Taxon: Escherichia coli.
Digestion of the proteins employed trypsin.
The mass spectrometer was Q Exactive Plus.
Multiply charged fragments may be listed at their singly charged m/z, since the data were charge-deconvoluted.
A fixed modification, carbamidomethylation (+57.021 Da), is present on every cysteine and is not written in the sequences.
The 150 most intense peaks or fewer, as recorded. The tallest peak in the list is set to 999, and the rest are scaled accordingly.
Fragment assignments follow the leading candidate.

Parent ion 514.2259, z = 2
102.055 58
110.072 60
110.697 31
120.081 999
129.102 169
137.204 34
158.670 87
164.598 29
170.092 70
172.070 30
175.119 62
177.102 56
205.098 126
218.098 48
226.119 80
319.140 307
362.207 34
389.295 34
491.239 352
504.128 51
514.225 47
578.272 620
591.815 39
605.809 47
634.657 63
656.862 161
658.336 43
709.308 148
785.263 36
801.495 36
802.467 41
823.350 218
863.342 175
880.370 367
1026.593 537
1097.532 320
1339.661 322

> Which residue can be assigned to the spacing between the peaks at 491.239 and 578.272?
The spacing of 87.033 matches serine (S), whose residue mass is 87.032.

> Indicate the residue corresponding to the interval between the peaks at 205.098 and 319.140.
Here the gap is 114.042, a match for asparagine (N) with its residue mass of 114.043.

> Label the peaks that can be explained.
- y1, 175.12
- y4, 491.24
- y5, 578.27
- y6, 709.31
- y7, 823.35
- y8, 880.37
- b2, 205.10
- b3, 319.14
- y8-17, 863.34
- a2, 177.10
- precursor^2, 514.23
- internal-GN, 172.07
- F immonium, 120.08

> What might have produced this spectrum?
FGNMSGQMR (0.99)

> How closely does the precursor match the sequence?
Referenced to the computed m/z of 514.2260, the error is -0.3 ppm.

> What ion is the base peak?
m/z 120.081 = F immonium; the immonium ion of phenylalanine.

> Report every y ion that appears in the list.
y1, y4, y5, y6, y7 and y8.